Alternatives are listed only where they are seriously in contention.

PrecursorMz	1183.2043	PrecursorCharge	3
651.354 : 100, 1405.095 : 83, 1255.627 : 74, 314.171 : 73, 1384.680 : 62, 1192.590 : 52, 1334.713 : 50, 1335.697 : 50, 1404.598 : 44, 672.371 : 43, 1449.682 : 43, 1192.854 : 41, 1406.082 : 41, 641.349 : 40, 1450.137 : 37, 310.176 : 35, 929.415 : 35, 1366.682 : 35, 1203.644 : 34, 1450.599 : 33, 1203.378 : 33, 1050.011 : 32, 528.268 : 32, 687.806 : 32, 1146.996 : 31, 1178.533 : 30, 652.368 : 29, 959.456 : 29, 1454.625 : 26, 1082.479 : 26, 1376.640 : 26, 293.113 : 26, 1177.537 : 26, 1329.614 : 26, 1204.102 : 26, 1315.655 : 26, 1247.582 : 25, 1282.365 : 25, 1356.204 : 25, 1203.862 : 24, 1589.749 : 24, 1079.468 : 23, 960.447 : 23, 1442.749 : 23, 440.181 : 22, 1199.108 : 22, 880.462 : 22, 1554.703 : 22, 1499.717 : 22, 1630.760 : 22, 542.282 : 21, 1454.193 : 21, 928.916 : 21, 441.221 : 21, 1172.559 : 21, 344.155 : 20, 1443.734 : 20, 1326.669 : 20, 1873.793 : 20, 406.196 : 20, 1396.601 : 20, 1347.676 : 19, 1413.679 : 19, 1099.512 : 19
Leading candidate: DVVVDLVC[Trioxidation]YRRNGHNEMDEPMFTQPLMYK (probable)
PTMs: trioxidation on C8
Intensity explained: 45%
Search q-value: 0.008
Protein: 2-oxoglutarate dehydrogenase complex component E1 (Ogdh, Q60597)
Position in protein: 500-528
Observed mass: 3546.591 Da
Residues whose order the peaks leave open: D1-V3, V4-D5, C8-Y9, N12-H14, N15-E16, P20-F22, T23-Q24, P25-L26, Y28-K29
Fragment annotation:
y5	651.354
y22++ M+1	1405.095
y10	1255.627
b3	314.171
y11	1384.680
b10-H2O	1192.590
y22++	1404.598
b6	641.349
y2	310.176
y15-NH3++ M+1	929.415
b11	1366.682
b5	528.268
b19++	1146.996
b16++	959.456
b18++	1082.479
p-NH3+++	1177.537
y20++	1247.582
y7	880.462
y12	1499.717
y13	1630.760
y15-NH3++	928.916
y3	441.221
y15	1873.793

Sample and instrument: In terms of species, the sample is from Mus musculus. NP40 lysis; anti-ARAF immunoprecipitation with protein-A magnetic beads; on-bead trypsin/LysC digestion; C18 StageTip desalting; nanoLC on a 50 cm C18 column; Q Exactive HF-X, data-dependent top-20 HCD, label-free. Sample details: strain: NRAS-mutated mouse melanoma cells; material: cultured melanoma cells; medium: HAM F-12 with 10% fetal bovine serum; extract: anti-ARAF immunoprecipitation, on-bead tryptic digest. The digest was prepared with trypsin. Instrument: Q Exactive HF-X (fragmentation by HCD).